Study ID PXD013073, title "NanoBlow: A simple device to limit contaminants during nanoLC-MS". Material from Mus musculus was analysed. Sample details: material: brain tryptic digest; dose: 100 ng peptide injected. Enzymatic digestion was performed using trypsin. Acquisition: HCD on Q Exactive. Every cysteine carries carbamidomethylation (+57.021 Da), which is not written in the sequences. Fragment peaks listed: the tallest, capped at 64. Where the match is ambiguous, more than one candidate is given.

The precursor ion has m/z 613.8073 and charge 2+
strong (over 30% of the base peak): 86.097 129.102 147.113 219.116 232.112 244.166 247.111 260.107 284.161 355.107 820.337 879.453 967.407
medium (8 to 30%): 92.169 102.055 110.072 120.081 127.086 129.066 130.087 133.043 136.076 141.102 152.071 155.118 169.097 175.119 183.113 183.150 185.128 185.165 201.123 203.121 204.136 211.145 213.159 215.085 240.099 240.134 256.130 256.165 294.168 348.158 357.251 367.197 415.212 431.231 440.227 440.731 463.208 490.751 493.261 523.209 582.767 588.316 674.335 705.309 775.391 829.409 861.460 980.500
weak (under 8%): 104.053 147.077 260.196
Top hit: M[+15.9949]VTPGHACPIK
Confidence in the match: near certain, 99%
Formula: C52H87N15O15S2
Calculated monoisotopic mass: 1225.5947 Da
Precursor mass error: +4.3 ppm
Share of listed intensity explained: 43%
Backbone bonds with an ion: 6 of 10
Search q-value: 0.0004
Organism: Mus musculus
Measured neutral mass: 1225.600 Da
Termini: one end was not made by the enzyme
Peak identities: imm. L/I = 86.097, imm. M = 104.053, imm. H = 110.072, y1-18 = 129.102, y1-17 = 130.087, imm. C(cam) = 133.043, y1 = 147.113, b2-64 = 183.113, a2 = 219.116, b2 = 247.111, int(TPG) = 256.130, y2 = 260.196, b3-64 = 284.161, b3 = 348.158, y3 = 357.251, y8^2 = 440.227, y8^2+i = 440.731, y9^2 = 490.751, int(PGHAC) = 523.209, y5 = 588.316, y8 = 879.453, b9 = 967.407, y9 = 980.500